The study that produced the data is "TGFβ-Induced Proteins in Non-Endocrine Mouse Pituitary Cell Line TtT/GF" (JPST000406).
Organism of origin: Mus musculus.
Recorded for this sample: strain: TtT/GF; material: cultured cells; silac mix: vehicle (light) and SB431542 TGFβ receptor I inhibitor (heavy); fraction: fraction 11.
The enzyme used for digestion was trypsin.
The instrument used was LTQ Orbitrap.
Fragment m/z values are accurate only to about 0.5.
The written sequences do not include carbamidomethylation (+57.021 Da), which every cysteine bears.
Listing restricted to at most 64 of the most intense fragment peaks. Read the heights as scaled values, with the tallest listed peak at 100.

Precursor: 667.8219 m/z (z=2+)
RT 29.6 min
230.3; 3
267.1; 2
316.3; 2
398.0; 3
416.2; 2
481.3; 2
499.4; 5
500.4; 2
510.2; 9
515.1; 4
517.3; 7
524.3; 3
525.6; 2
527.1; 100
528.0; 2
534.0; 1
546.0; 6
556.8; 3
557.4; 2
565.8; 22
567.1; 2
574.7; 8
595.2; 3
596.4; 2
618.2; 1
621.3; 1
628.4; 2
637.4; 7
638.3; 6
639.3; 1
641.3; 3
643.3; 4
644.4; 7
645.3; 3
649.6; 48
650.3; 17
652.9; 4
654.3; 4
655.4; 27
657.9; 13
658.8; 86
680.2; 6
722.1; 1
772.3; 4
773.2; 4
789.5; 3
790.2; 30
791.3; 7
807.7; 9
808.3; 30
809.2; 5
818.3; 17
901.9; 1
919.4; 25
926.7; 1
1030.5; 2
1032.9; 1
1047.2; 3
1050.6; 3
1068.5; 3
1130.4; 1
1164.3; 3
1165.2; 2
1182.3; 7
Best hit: ADTQTYQPYNK(+6) (0.99)
Modifications: a heavy SILAC label on K11 | Chemical formula: C52[13C]6H85N15O21 | Mass error: +3.5 ppm | Bonds covered: 8 of 10 | Protein match: Enhancer of rudimentary homolog (Erh, P84089) | Residues: 74-84 | Organism: Mus musculus | Observed mass: 1333.629 Da
Marked peaks:
230.3; 3 ?
267.1; 2 y2+
316.3; 2 ?
398.0; 3 b4-H2O+
416.2; 2 b4+
481.3; 2 ?
499.4; 5 ?
500.4; 2 ?
510.2; 9 y4-NH3+
515.1; 4 ?
517.3; 7 b5+
524.3; 3 y8++
525.6; 2 ?
527.1; 100 y4+
528.0; 2 y4+ M+1
534.0; 1 ?
546.0; 6 ?
556.8; 3 ?
557.4; 2 ?
565.8; 22 y9-H2O++
567.1; 2 ?
574.7; 8 y9++
595.2; 3 ?
596.4; 2 ?
618.2; 1 ?
621.3; 1 ?
628.4; 2 ?
637.4; 7 y5-H2O+
638.3; 6 ?
639.3; 1 ?
641.3; 3 ?
643.3; 4 ?
644.4; 7 ?
645.3; 3 ?
649.6; 48 ?
650.3; 17 ?
652.9; 4 ?
654.3; 4 ?
655.4; 27 y5+
657.9; 13 ?
658.8; 86 precursor-H2O++
680.2; 6 b6+
722.1; 1 ?
772.3; 4 ?
773.2; 4 ?
789.5; 3 ?
790.2; 30 b7-H2O+
791.3; 7 ?
807.7; 9 ?
808.3; 30 b7+
809.2; 5 b7+ M+1
818.3; 17 y6+
901.9; 1 ?
919.4; 25 y7+
926.7; 1 ?
1030.5; 2 ?
1032.9; 1 ?
1047.2; 3 ?
1050.6; 3 ?
1068.5; 3 b9+
1130.4; 1 ?
1164.3; 3 b10-H2O+
1165.2; 2 b10-H2O+ M+1
1182.3; 7 b10+